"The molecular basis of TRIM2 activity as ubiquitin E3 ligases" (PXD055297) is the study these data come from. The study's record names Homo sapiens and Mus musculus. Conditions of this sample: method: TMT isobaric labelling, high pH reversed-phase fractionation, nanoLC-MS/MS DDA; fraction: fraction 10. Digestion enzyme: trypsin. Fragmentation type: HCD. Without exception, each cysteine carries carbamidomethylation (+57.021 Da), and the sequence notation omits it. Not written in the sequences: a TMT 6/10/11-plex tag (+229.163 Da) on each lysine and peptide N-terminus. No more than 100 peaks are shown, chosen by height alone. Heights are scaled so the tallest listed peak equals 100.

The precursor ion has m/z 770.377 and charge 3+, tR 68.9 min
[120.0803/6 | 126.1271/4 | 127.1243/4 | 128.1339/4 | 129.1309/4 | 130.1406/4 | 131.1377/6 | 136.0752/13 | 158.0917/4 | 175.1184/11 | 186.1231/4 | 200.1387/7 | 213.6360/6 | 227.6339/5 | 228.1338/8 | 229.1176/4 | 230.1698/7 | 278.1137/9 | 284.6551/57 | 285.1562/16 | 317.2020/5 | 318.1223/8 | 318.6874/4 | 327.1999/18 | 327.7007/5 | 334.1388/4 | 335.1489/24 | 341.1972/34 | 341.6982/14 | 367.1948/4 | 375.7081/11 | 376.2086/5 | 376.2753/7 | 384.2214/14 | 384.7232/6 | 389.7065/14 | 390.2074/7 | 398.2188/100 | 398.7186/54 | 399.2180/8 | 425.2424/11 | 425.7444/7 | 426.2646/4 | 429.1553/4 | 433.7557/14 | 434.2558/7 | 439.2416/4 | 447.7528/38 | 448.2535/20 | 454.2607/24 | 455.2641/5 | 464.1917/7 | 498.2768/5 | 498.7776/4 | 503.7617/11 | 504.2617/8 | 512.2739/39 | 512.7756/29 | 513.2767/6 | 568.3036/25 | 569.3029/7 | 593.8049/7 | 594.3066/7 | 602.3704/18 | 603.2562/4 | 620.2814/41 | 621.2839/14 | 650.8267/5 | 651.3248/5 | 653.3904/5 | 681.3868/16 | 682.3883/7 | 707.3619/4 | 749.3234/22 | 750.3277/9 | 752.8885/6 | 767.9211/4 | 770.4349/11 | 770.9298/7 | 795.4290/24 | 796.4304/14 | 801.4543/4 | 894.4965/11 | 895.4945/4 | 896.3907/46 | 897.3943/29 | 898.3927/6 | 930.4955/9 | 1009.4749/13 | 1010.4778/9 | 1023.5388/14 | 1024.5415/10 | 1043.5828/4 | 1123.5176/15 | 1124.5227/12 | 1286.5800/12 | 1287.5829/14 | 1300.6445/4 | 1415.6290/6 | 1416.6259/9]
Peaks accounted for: 175.12 y1; 335.15 y2; 464.19 y3; 620.28 y5; 749.32 y6; 896.39 y7; 1009.47 y8; 1123.52 y9; 1286.58 y10; 1415.63 y11; 317.20 b1; 454.26 b2; 227.63 b2^2+; 568.30 b3; 284.66 b3^2+; 681.39 b4; 341.20 b4^2+; 795.43 b5; 398.22 b5^2+; 894.50 b6; 447.75 b6^2+; 1023.54 b7; 512.27 b7^2+; 593.80 b8^2+; 1300.64 b9; 650.83 b9^2+; 707.36 b10^2+; 158.09 y1-NH3; 318.12 y2-NH3; 603.26 y5-NH3; 389.71 b5-NH3^2+; 439.24 b6-NH3^2+; 503.76 b7-NH3^2+; 426.26 a2; 653.39 a4; 200.14 int(NL-CO); 228.13 int(NL); 229.12 int(VE); 278.11 int(YN); 327.20 int(LNV); 334.14 int(FEG); 120.08 F immonium; 136.08 Y immonium; 230.17 whole tag; 126.13 reporter; 127.12 reporter; 128.13 reporter; 129.13 reporter; 130.14 reporter; 131.14 reporter; 285.16 b3^2+ isotope; 341.70 b4^2+ isotope; 390.21 b5-NH3^2+ isotope; 398.72 b5^2+ isotope; 399.22 b5^2+ 2nd isotope; 448.25 b6^2+ isotope; 455.26 b2 isotope; 504.26 b7-NH3^2+ isotope; 512.78 b7^2+ isotope; 513.28 b7^2+ 2nd isotope; 569.30 b3 isotope; 594.31 b8^2+ isotope; 621.28 y5 isotope; 651.32 b9^2+ isotope; 682.39 b4 isotope; 750.33 y6 isotope; 796.43 b5 isotope; 895.49 b6 isotope; 897.39 y7 isotope; 898.39 y7 2nd isotope; 1010.48 y8 isotope; 1024.54 b7 isotope; 1124.52 y9 isotope; 1287.58 y10 isotope; 1416.63 y11 isotope
Likeliest peptide: SHNLNVEYNIFEGVECR - high, 99%
Modified residues: only the fixed ones | Calculated mass: 2308.1109 Da | Bonds covered: 15 of 16 | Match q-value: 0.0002